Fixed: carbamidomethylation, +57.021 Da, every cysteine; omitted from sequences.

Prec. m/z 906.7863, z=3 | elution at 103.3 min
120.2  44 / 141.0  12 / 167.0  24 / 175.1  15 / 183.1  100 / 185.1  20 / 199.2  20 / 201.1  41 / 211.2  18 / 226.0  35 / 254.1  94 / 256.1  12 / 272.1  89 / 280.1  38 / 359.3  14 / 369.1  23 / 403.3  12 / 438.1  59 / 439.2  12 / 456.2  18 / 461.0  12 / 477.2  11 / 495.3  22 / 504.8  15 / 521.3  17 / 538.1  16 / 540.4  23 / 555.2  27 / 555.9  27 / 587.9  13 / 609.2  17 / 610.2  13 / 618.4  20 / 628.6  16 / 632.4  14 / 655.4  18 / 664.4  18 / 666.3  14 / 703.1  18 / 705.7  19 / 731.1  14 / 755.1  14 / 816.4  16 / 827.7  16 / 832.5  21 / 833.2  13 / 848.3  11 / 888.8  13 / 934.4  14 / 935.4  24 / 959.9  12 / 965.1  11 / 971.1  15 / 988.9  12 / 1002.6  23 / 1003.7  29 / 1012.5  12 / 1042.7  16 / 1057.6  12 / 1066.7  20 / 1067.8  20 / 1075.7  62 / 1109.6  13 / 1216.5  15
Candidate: [Acetyl]-ASAPSLPLFYNGLEPLSSEAHANYK
ID confidence: 90%
Elemental formula: C124H184N30O39
Mass error: +1.2 ppm
Matched intensity: 38%
Bond coverage: 9 of 24
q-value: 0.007
Neutral mass: 2717.337 Da
Residues whose order the peaks leave open: A1-S2, L8-S18, E19-A20, A22-K25
Peak annotations:
495.3  y4+
632.4  y5+
832.5  y7+
1075.7  y19++
201.1  b2+
272.1  b3+
369.1  b4+
456.2  b5+
666.3  b7+
1066.7  y19-H2O++
183.1  b2-H2O+
254.1  b3-H2O+
120.2  imm F

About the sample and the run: Organisms in this study: Rhizobium sp. Leaf68 and Sphingomonas sp. Leaf257. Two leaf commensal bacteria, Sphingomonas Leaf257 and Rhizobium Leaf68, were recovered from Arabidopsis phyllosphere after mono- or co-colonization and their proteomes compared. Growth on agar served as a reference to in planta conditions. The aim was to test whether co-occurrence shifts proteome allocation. Digestion enzyme: trypsin. MS/MS on Orbitrap Fusion, fragmentation by HCD. Fragments were measured at unit resolution, so match them within 0.5 m/z.